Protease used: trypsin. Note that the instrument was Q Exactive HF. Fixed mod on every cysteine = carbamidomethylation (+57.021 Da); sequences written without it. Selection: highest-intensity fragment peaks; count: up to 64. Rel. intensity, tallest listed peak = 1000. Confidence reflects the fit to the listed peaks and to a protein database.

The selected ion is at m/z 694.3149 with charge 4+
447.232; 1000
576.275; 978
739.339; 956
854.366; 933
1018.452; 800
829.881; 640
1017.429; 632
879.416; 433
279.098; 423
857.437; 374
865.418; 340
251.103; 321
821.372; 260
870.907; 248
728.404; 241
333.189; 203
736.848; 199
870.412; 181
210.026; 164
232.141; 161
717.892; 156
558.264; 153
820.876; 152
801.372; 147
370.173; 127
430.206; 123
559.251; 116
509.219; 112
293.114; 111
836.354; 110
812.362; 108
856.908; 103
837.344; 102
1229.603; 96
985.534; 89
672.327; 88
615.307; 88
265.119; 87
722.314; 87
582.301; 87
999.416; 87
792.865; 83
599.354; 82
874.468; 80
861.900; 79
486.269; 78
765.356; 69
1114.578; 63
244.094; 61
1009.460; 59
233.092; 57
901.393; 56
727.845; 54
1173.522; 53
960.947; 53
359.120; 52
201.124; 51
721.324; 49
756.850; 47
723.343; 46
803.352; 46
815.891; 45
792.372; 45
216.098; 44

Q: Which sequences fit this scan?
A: LSERLEEKEDNEEGVYDYENTGR
Est. probability: 99%

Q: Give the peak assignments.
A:
b2+	201.124
int(NT)	216.098
y2+	232.141
int(NE)	244.094
int(YD-CO)	251.103
int(YE-CO)	265.119
int(YD)	279.098
int(YE)	293.114
y3+	333.189
int(EDN)	359.120
y6++	370.173
y4-NH3+	430.206
y4+	447.232
b4+	486.269
y8++	509.219
y5-H2O+	558.264
y5-NH3+	559.251
y5+	576.275
b5+	599.354
b10++	615.307
b11++	672.327
y6-H2O+	721.324
y6-NH3+	722.314
b12-H2O++	727.845
b12++	736.848
y6+	739.339
b13-H2O++	792.372
b13++	801.372
b14-H2O++	820.876
b14-NH3++	821.372
b14++	829.881
y7-H2O+	836.354
y7-NH3+	837.344
y7+	854.366
b7+	857.437
b15-H2O++	870.412
b15-NH3++	870.907
b15++	879.416
b16++	960.947
b8+	985.534
y8-H2O+	999.416
b17-H2O++	1009.460
y8+	1017.429
b17++	1018.452
b9+	1114.578
y10+	1173.522
b10+	1229.603

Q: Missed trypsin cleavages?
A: Total missed: 2 (after R4 and K8).